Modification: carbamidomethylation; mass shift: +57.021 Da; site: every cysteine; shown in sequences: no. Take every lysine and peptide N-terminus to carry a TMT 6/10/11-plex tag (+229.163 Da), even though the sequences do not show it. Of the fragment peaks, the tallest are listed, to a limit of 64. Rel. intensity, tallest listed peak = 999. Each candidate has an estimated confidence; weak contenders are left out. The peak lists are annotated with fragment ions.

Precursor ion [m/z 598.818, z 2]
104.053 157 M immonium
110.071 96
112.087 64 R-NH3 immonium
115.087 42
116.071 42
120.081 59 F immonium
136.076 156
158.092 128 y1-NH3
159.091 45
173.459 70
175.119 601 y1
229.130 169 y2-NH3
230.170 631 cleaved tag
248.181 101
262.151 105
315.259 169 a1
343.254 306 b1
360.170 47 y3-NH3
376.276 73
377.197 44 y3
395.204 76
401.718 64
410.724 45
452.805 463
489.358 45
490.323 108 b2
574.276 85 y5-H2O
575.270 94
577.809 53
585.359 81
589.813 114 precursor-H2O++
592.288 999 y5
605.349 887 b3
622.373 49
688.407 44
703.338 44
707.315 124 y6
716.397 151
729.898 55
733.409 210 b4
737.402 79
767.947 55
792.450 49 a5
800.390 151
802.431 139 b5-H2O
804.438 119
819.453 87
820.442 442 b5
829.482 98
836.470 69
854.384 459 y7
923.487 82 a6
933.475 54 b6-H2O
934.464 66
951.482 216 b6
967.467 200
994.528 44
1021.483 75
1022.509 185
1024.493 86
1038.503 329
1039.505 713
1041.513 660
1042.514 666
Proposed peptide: LFDQSMAR (99%)
Calculated mass: 1195.6222 Da; Backbone bonds with an ion: 7 of 7; Source protein: Dynein axonemal heavy chain 8 (DNAH8, Q96JB1); Residues: 3715-3722; Organism: Homo sapiens; Measured neutral mass: 1195.621 Da; Residues the ladder does not order: none

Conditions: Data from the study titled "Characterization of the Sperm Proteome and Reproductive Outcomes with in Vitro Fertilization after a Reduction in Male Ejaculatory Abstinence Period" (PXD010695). organism=Homo sapiens. Sample conditions: material: sperm from semen; clinical group: normal. Peptides were produced with trypsin as the protease. Instrument: Orbitrap Fusion; fragmentation: HCD.